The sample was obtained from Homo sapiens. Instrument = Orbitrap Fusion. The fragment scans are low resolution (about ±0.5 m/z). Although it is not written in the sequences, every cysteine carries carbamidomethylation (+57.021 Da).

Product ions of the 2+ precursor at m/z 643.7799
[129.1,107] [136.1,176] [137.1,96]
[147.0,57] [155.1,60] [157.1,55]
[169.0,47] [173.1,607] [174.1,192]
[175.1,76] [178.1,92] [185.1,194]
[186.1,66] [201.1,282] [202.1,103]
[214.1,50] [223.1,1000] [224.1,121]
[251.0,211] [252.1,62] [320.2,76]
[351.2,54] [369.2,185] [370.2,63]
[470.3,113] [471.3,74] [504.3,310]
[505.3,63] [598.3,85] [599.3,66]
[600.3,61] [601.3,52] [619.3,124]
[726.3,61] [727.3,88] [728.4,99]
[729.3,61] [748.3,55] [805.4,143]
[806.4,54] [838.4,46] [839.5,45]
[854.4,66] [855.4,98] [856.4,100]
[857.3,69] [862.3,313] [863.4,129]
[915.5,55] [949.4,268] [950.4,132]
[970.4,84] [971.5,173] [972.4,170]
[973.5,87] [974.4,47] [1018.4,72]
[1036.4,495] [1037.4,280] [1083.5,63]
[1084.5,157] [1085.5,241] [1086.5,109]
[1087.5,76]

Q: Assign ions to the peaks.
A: [(185.1, "y1"), (504.3, "y4"), (619.3, "y5"), (748.3, "y6"), (805.4, "y7"), (862.3, "y8"), (949.4, "y9"), (1036.4, "y10"), (251.0, "b2"), (1018.4, "y10-H2O"), (320.2, "b3-H2O"), (223.1, "a2"), (136.1, "Imm-Y"), (505.3, "y4+i"), (806.4, "y7+i"), (863.4, "y8+i"), (950.4, "y9+i"), (1037.4, "y10+i")]

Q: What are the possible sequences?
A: SYSSGGEDGYVR(+10.01)
How sure: secure, 99%

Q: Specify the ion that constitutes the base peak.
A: The annotation at m/z 223.1 is a2, which stands for the first 2 residues (SY), charge 1+, minus CO.